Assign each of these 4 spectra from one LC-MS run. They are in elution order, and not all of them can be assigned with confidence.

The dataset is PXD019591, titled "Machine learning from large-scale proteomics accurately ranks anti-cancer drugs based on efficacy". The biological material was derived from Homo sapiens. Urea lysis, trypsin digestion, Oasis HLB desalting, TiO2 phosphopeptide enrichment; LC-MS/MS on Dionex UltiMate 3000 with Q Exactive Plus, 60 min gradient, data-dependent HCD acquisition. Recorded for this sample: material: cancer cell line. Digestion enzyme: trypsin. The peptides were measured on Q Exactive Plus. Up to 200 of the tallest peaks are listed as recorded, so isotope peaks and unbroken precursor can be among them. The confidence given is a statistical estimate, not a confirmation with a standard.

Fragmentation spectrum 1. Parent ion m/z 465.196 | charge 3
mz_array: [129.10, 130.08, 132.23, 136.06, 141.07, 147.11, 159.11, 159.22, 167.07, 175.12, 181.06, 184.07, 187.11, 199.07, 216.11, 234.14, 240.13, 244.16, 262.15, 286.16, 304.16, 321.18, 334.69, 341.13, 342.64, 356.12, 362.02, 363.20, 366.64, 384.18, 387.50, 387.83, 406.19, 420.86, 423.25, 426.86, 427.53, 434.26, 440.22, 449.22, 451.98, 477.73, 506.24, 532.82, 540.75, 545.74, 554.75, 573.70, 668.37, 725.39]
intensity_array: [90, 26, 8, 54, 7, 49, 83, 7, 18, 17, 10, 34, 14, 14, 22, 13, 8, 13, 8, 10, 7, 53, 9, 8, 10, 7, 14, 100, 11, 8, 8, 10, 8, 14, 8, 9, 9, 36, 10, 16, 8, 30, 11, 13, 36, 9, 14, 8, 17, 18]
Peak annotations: y1-H2O at 129.10 | y1-NH3 at 130.08 | y1 at 147.11 | b2-NH3 at 199.07 | y2 at 234.14 | y5^2+ at 286.16 | y3 at 321.18 | y6^2+ at 334.69 | y7^2+ at 363.20 | y4 at 434.26 | y9-H2O^2+ at 440.22 | y9^2+ at 449.22 | y10^2+ at 477.73 | y11^2+ at 506.24 | y12-H3PO4^2+ at 540.75 | y6 at 668.37 | y7 at 725.39
Top candidate: TNS[+79.9663]GGGDGPHISSK (prob. 98%)
Modified residues: phosphorylation on S3
Protein: RNA-binding protein 33 (RBM33, Q96EV2)
Organism: Homo sapiens

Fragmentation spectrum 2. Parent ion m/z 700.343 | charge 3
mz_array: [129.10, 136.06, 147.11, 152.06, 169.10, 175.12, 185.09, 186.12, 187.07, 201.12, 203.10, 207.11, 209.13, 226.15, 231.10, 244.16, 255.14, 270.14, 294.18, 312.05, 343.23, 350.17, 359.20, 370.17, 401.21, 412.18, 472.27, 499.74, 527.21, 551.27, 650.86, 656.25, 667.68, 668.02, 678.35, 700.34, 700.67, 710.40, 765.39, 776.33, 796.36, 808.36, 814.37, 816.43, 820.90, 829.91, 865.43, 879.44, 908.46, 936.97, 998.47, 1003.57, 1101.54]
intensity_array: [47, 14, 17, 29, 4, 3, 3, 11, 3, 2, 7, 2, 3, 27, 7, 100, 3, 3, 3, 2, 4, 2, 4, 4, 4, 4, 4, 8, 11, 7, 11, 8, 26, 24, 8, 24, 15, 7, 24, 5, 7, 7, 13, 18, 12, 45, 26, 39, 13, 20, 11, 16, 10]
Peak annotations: y1-H2O at 129.10 | y1 at 147.11 | b2-NH3 at 169.10 | b2 at 186.12 | int(DA) at 187.07 | y2-H2O at 226.15 | y2 at 244.16 | b3-H3PO4 at 255.14 | int(PPV) at 294.18 | y3 at 343.23 | b4-H3PO4 at 370.17 | int(PQGE) at 412.18 | y4 at 472.27 | y9^2+ at 499.74 | int(PQGED) at 527.21 | b10^2+ at 551.27 | int(PQGEDE) at 656.25 | parent-H3PO4^3+ at 667.68 | parent-H3PO4^3+ isotope at 668.02 | parent^3+ at 700.34 | parent^3+ isotope at 700.67 | b15-H3PO4^2+ at 765.39 | b7 at 808.36 | b15^2+ at 814.37 | y15^2+ at 816.43 | b16-H3PO4^2+ at 829.91 | y16-NH3^2+ at 865.43 | b17-H3PO4^2+ at 879.44 | y17-H3PO4^2+ at 908.46 | y18-H3PO4^2+ at 936.97 | y9 at 998.47 | b10-H3PO4 at 1003.57 | b10 at 1101.54
Top candidate: KGS[+79.9663]DALRPPVPQGEDEVPK (prob. 99%)
Modified residues: phosphorylation on S3
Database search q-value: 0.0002
Protein: EH domain-binding protein 1-like protein 1 (EHBP1L1, Q8N3D4)
Organism: Homo sapiens

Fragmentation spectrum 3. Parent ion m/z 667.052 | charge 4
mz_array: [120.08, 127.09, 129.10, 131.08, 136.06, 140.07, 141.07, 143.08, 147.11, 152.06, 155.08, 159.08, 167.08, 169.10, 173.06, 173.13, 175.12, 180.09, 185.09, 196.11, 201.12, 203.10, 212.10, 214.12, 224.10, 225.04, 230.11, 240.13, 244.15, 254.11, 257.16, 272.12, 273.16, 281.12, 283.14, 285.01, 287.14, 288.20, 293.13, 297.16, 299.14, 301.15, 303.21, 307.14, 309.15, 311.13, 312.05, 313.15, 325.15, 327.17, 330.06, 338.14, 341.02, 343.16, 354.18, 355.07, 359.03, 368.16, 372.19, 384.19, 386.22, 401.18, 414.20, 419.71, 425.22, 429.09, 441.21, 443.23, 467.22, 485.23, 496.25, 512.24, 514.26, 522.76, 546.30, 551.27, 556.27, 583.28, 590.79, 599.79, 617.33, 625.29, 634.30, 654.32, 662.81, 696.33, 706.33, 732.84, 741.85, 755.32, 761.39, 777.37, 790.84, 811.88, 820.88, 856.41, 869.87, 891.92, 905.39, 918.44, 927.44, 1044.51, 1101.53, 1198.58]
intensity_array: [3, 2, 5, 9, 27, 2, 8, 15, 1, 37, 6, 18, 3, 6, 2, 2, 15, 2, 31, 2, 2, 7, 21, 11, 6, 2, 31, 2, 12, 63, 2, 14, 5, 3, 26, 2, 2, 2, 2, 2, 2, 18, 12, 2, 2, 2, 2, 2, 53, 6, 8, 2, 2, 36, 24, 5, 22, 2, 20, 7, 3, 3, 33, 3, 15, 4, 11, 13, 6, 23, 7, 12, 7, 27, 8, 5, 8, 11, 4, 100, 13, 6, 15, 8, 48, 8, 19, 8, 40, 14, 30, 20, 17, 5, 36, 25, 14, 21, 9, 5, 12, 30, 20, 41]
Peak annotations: int(PG-CO) at 127.09 | int(AS-CO) at 131.08 | int(AS-H2O) at 141.07 | int(AA) at 143.08 | int(PG) at 155.08 | int(AS) at 159.08 | b2-H2O at 167.08 | y1 at 175.12 | b2 at 185.09 | int(GPG) at 212.10 | int(AAA) at 214.12 | int(ASA) at 230.11 | b3-H2O at 254.11 | b3 at 272.12 | int(AASG) at 287.14 | int(ASAA) at 301.15 | y2 at 303.21 | int(PGPG) at 309.15 | b4-H2O at 325.15 | b4 at 343.16 | int(GGEK) at 372.19 | b5 at 414.20 | b6-H2O at 467.22 | b6 at 485.23 | y11^2+ at 522.76 | y5 at 546.30 | y12^2+ at 551.27 | b7 at 556.27 | y13-H2O^2+ at 590.79 | y13^2+ at 599.79 | b8-H2O at 625.29 | y14-H3PO4^2+ at 634.30 | y15-H3PO4^2+ at 662.81 | b9-H2O at 696.33 | y16-H3PO4^2+ at 706.33 | y17-H3PO4^2+ at 741.85 | y16^2+ at 755.32 | y8 at 761.39 | y18-H3PO4^2+ at 777.37 | y17^2+ at 790.84 | y19-H3PO4^2+ at 820.88 | b11 at 856.41 | y19^2+ at 869.87 | y21-H3PO4^2+ at 891.92 | y20^2+ at 905.39 | y11 at 1044.51 | y12 at 1101.53 | y13 at 1198.58
Top candidate: [+42.0106]-AASAAAASAAAASAASGS[+79.9663]PGPGEGSAGGEKR (prob. 99%)
Modified residues: acetylation on the N-terminus and phosphorylation on S18
Protein: Transcription intermediary factor 1-beta (TRIM28, Q13263)
Organism: Homo sapiens

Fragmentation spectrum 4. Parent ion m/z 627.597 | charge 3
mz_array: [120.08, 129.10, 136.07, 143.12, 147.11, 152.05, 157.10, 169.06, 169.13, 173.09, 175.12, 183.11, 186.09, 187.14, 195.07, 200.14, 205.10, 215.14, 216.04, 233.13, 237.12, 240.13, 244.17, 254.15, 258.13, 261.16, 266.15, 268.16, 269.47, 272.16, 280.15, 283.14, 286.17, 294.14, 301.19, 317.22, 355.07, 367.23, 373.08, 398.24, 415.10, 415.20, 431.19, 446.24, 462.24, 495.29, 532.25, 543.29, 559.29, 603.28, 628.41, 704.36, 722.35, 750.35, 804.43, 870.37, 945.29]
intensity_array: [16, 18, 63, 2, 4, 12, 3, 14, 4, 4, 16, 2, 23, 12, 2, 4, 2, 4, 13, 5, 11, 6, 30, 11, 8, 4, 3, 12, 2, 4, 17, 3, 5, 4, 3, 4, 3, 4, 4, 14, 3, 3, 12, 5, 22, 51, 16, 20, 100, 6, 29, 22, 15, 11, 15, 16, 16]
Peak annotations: y1-H2O at 129.10 | immonium Y at 136.07 | y1 at 147.11 | b2-NH3 at 169.06 | b2 at 186.09 | immonium Y(ph) at 216.04 | int(PPA) at 266.15 | y5^2+ at 280.15 | y2 at 294.14 | y3-CH4SO at 301.19 | y4-CH4SO at 398.24 | int(Y[+79.9663]GN) at 415.10 | y4 at 462.24 | y5-CH4SO at 495.29 | y5 at 559.29 | y6 at 722.35 | b8 at 945.29
Top candidate: GQESEY[+79.9663]GNITYPPAM[+15.9949]K (prob. 45%); GQES[+79.9663]EYGNITYPPAM[+15.9949]K (prob. 35%); GQESEYGNIT[+79.9663]YPPAM[+15.9949]K (prob. 10%)
Protein: Tyrosine-protein phosphatase non-receptor type 6 (PTPN6, P29350)
Organism: Homo sapiens